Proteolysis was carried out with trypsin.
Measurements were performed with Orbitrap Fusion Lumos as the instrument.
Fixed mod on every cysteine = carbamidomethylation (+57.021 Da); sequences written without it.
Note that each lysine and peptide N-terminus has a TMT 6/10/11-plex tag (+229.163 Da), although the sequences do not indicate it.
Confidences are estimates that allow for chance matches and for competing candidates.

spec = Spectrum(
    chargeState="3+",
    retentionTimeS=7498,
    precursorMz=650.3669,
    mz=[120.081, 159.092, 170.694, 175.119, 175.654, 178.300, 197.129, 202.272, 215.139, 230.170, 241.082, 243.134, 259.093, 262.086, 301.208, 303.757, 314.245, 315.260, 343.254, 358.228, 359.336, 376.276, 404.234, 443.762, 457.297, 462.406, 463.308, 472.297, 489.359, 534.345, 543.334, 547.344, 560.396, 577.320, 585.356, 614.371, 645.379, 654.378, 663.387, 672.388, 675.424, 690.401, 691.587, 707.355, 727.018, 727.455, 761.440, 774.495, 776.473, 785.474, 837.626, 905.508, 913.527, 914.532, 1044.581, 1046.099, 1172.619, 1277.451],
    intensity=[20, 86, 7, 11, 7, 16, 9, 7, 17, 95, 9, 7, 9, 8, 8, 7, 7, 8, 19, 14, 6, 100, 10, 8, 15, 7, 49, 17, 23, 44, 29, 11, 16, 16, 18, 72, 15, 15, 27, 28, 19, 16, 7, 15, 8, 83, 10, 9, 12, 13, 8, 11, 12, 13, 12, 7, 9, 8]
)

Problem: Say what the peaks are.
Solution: 230.17 [tag ion] | 358.23 [b1] | 376.28 [y1] | 443.76 [y6-NH3 2+] | 457.30 [b2] | 489.36 [y2] | 560.40 [y3] | 585.36 [b3] | 654.38 [b4-H2O] | 672.39 [b4] | 675.42 [y4] | 774.50 [y5] | 785.47 [b5]

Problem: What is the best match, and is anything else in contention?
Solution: QVQSLTCEVDALK
ID confidence: confident, 99%
Probably mixed in: IEAALWEEIEASK [z=3] - 463.31 [y2] | 472.30 [b2] | 534.35 [y3] | 543.33 [b3] | 614.37 [b4] | 663.39 [y4] | 727.46 [b5] | 776.47 [y5]